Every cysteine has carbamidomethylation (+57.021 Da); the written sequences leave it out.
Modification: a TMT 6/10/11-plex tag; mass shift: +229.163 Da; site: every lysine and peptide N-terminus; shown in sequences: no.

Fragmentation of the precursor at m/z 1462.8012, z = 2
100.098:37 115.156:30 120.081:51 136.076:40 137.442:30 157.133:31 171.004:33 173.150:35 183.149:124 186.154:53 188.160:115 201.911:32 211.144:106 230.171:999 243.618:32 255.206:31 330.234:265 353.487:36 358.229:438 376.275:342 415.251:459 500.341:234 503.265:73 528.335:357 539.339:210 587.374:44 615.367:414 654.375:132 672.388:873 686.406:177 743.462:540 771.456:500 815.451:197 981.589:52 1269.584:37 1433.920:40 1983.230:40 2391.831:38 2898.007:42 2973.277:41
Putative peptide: QGLSGVPILSEEELSLLDEFYK
Match confidence: 99%
PTMs: only the fixed ones
Chemical formula: C128[13C]8H216N26[15N]2O42
Monoisotopic mass: 2923.5836 Da
Precursor mass error: +1.5 ppm
Intensity explained: 89%
Cleavages seen: 11 of 21
Protein's organism: Mus musculus
Observed mass: 2923.588 Da
Residues the ladder does not order: P7-I8, L9-D18
Peak labels: 376.275 is y1 | 539.339 is y2 | 686.406 is y3 | 815.451 is y4 | 358.229 is b1 | 415.251 is b2 | 528.335 is b3 | 615.367 is b4 | 672.388 is b5 | 771.456 is b6 | 981.589 is b8 | 654.375 is b5-18 | 330.234 is a1 | 500.341 is a3 | 587.374 is a4 | 743.462 is a6 | 183.149 is internal PI-28 | 211.144 is internal PI | 120.081 is imm. F | 136.076 is imm. Y | 230.171 is intact tag

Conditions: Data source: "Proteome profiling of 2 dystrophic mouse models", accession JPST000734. The analysed material came from Mus musculus. Conditions of this sample: strain: C57BL/6 background; material: tibialis anterior muscle; health: mixed: healthy and Duchenne muscular dystrophy models; multiplexed genotypes: wild type, mdx, mdx52 (3 mice each); fraction: IEF fraction 18. The peptides come from proteins digested with trypsin. Fragment spectra were generated by HCD and measured on Q Exactive.